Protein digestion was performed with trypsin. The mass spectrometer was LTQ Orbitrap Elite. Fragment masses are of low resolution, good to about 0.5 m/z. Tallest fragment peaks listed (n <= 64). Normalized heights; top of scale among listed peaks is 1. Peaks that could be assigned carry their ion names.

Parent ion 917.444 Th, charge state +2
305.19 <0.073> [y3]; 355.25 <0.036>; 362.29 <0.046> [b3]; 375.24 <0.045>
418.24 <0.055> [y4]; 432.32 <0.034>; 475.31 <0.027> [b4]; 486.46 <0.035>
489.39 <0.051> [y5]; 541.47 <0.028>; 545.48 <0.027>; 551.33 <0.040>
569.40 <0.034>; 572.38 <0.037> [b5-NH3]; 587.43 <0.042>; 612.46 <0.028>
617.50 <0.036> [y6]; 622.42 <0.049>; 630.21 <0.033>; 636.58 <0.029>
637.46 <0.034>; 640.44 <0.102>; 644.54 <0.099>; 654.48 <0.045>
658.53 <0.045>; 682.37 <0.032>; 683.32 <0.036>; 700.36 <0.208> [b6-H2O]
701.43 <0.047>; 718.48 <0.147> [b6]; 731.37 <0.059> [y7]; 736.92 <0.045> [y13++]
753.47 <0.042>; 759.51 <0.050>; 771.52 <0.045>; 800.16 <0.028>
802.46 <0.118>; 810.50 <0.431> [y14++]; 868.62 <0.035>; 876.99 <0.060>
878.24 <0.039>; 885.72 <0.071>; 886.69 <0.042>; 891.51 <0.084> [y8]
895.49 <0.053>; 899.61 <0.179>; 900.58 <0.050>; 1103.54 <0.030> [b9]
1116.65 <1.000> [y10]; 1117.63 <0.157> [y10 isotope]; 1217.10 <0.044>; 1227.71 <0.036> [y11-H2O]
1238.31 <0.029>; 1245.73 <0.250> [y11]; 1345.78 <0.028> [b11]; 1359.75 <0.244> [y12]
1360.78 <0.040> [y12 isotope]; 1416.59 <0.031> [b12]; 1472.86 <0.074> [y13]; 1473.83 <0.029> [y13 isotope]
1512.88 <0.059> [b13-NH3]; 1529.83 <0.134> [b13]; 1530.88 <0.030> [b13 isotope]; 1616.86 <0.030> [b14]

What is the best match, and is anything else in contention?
{"TIM[Oxidation]INEPQC[Carbamidomethyl]NQALSAK": 0.99}

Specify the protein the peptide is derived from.
Enoyl-CoA hydratase/isomerase domain-containing protein (Tb11.01.1910, Q383R4), residues 258 to 273.

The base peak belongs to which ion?
m/z 1116.65: y10, the last 10 residues (PQCNQALSAK), charge 1+.

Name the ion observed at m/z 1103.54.
m/z 1103.54: b9, the first 9 residues (TIMINEPQC), charge 1+.